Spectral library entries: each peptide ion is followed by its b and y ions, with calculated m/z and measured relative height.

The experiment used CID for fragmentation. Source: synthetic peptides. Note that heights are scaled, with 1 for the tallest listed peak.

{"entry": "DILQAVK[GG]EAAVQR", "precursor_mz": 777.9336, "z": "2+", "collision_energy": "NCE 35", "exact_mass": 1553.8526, "peaks": [[229.1183, 0.030, "b2"], [303.1775, 0.270, "y2"], [342.2024, 0.080, "b3"], [402.2459, 0.400, "y3"], [458.2540, 0.040, "y7²⁺"], [470.2609, 0.060, "b4"], [473.2831, 0.640, "y4"], [506.2771, 0.010, "b8²⁺"], [507.7882, 0.040, "y8²⁺"], [541.2980, 0.340, "b5"], [543.3067, 0.040, "y9²⁺"], [544.3202, 0.490, "y5"], [607.3360, 0.170, "y10²⁺"], [640.3665, 0.290, "b6"], [663.8781, 0.530, "y11²⁺"], [673.3628, 0.700, "y6"], [882.5043, 0.120, "b7"], [915.5007, 1.000, "y7"], [1011.5469, 0.090, "b8"], [1014.5691, 0.580, "y8"], [1082.5841, 0.190, "b9"], [1085.6062, 0.640, "y9"], [1153.6212, 0.220, "b10"], [1213.6648, 0.140, "y10"], [1252.6896, 0.230, "b11"], [1326.7488, 0.020, "y11"], [1380.7482, 0.110, "b12"]]}

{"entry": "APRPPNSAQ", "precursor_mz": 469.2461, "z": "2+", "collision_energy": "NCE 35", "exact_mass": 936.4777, "peaks": [[147.0764, 0.280, "y1"], [218.1135, 0.080, "y2"], [305.1456, 0.040, "y3"], [325.1983, 0.260, "b3"], [360.6930, 0.060, "b7²⁺"], [385.2012, 0.010, "y7²⁺"], [396.2116, 0.340, "b8²⁺"], [419.1885, 0.020, "y4"], [422.2510, 0.030, "b4"], [433.7276, 0.120, "y8²⁺"], [516.2413, 0.010, "y5"], [613.2940, 0.300, "y6"], [633.3467, 0.110, "b6"], [720.3787, 0.140, "b7"], [769.3951, 0.060, "y7"], [791.4158, 1.000, "b8"]]}

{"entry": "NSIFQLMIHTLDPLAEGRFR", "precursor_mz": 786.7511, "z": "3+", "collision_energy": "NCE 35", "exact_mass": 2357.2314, "peaks": [[268.1586, 0.010, "y4²⁺"], [315.1663, 0.070, "b3"], [462.2347, 0.010, "b4"], [473.2669, 0.430, "y8²⁺"], [530.7803, 0.020, "y9²⁺"], [535.3099, 0.020, "y4"], [587.3224, 0.020, "y10²⁺"], [590.2933, 0.020, "b5"], [637.8462, 0.050, "y11²⁺"], [703.3774, 0.030, "b6"], [706.3757, 0.130, "y12²⁺"], [707.3634, 0.120, "b12²⁺"], [735.3896, 0.020, "y6"], [762.9177, 0.210, "y13²⁺"], [828.4379, 0.370, "y14²⁺"], [834.4178, 0.020, "b7"], [884.9800, 0.170, "y15²⁺"], [940.9824, 0.060, "b17²⁺"], [945.5265, 0.220, "y8"], [947.5019, 0.030, "b8"], [949.0093, 0.350, "y16²⁺"], [1022.5435, 1.000, "y17²⁺"], [1079.0854, 0.170, "y18²⁺"], [1084.5608, 0.030, "b9"], [1092.5671, 0.020, "b19²⁺"], [1122.6016, 0.020, "y19²⁺"], [1413.7195, 0.100, "b12"]]}